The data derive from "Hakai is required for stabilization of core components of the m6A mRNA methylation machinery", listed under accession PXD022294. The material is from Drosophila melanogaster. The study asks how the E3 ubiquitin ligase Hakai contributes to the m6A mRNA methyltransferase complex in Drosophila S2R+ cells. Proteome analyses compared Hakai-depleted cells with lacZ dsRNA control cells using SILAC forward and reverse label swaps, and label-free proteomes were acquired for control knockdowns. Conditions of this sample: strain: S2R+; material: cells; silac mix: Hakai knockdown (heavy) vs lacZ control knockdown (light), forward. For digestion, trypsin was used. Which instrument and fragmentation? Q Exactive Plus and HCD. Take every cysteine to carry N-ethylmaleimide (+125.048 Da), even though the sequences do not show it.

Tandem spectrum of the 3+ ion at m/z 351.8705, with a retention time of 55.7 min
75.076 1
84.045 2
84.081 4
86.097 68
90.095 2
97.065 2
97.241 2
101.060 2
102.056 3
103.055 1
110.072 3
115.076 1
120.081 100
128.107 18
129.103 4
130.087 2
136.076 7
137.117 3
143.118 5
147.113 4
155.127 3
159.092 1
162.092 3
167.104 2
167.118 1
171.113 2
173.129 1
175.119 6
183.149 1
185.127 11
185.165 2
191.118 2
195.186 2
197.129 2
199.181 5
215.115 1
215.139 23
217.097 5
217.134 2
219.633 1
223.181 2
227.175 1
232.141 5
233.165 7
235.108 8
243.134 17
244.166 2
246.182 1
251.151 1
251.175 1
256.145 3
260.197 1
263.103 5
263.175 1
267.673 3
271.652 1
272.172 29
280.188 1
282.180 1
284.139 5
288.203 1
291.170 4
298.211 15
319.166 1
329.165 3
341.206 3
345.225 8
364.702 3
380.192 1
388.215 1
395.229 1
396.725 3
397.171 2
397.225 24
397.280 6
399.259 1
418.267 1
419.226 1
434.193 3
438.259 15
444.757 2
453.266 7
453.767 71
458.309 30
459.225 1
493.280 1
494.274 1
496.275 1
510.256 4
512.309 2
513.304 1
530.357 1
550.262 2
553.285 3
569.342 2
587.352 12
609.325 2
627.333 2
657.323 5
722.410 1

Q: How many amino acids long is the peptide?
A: 8 residues long.

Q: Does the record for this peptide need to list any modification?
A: Yes (a heavy SILAC label on R3 and a heavy SILAC label on R8).

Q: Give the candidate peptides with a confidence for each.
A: FLR[+10.0083]DDVLR[+10.0083]
ID confidence: high
Other contenders: none

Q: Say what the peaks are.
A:
185.127,y1
298.211,y2
397.280,y3
512.309,y4
627.333,y5
397.225,y6^2+
453.767,y7^2+
271.652,b4^2+
657.323,b5
329.165,b5^2+
167.118,y1-H2O
609.325,y5-H2O
444.757,y7-H2O^2+
233.165,a2
395.229,int LR[+10.0083]D
397.171,int R[+10.0083]DD
510.256,int LR[+10.0083]DD
86.097,imm(L/I)
120.081,imm(F)

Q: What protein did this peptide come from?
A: Protein odr-4 homolog (CG10616, Q9VTX8), residues 337 to 344; the same sequence is also encoded elsewhere (other genes: 1).